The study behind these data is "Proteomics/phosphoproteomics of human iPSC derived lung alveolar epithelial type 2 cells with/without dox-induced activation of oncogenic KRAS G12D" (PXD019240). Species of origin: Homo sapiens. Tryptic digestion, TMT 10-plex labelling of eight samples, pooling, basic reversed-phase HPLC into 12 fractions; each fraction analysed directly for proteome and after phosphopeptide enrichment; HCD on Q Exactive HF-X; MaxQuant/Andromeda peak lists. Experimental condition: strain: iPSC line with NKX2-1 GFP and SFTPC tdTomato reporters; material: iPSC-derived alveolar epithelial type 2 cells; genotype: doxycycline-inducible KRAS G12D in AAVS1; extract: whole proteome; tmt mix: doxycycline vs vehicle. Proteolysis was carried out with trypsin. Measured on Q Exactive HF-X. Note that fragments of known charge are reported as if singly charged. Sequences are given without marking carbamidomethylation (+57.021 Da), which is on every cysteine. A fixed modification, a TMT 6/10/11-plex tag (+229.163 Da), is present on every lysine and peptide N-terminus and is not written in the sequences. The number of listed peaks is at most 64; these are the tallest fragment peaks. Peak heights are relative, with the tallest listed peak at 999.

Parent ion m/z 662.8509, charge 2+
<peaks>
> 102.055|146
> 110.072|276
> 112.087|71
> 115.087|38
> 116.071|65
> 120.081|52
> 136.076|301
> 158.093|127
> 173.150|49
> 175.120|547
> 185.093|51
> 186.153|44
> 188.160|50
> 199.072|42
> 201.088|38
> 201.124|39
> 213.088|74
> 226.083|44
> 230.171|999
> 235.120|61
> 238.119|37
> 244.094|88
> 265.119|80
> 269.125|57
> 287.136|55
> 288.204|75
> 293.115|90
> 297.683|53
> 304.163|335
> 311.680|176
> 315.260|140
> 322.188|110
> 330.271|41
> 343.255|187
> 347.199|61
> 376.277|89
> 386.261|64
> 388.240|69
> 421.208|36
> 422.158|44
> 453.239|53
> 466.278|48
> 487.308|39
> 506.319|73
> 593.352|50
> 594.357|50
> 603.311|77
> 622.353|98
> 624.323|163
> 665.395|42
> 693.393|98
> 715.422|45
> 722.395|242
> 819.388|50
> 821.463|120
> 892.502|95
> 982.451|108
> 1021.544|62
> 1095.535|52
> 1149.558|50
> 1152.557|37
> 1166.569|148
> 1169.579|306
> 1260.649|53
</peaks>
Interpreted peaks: 102.06: Imm-E, 112.09: Imm-R-NH3, 136.08: Imm-Y, 158.09: y1-NH3, 175.12: y1, 230.17: tag ion, 287.14: y2-NH3, 304.16: y2, 315.26: a1, 343.26: b1, 506.32: b2, 593.35: b3, 603.31: y5, 722.40: b4, 819.39: y7, 821.46: b5, 892.50: b6, 982.45: y8, 1021.54: b7
Possible sequences:
* LYSEVAEER [secure, 99%]
Chemical formula: C55[13C]4H94N13[15N]O20
Precursor error: -0.1 ppm
Cleavages seen: 8 of 8
Organism: Homo sapiens
Observed mass: 1323.687 Da